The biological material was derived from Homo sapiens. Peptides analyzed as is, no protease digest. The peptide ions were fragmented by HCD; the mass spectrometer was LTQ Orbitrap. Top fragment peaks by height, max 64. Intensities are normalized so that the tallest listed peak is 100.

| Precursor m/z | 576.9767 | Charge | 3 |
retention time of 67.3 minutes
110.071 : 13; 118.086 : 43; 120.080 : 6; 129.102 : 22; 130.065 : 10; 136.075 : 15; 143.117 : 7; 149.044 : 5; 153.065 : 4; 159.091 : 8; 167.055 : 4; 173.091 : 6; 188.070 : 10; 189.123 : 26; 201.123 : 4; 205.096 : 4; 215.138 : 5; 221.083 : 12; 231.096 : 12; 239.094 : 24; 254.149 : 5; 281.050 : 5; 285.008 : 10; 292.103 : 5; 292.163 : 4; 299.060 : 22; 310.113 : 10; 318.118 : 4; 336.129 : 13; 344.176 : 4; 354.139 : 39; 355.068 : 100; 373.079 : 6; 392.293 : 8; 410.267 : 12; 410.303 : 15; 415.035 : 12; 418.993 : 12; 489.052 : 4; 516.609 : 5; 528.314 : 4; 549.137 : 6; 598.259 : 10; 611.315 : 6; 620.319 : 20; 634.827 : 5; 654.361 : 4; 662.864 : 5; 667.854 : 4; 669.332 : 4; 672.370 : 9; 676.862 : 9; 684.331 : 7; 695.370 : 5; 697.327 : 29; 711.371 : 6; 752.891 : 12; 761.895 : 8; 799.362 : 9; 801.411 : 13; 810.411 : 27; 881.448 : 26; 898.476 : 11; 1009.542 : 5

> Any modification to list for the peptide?
No, none.

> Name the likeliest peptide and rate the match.
* DTHPFVIAKTELSTAV, firm

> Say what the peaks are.
- H immonium, 110.071
- y1, 118.086
- F immonium, 120.080
- y2, 189.123
- b3-H2O, 336.129
- b3, 354.139
- PFVIA internal, 528.314
- b5, 598.259
- b11-H2O++, 611.315
- b11++, 620.319
- b12-H2O++, 667.854
- a6, 669.332
- b12++, 676.862
- b6, 697.327
- b13-H2O++, 711.371
- b14-H2O++, 761.895
- b7, 810.411
- b8, 881.448
- b9, 1009.542

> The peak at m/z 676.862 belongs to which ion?
The ion b12++ gives the peak at m/z 676.862; it corresponds to the first 12 residues (DTHPFVIAKTEL), charge 2+.

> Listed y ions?
y1 and y2.

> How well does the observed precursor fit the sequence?
Calculated m/z: 576.9771; error: -0.7 ppm.

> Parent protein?
Versican core protein (VCAN, P13611), residues 1450 to 1465.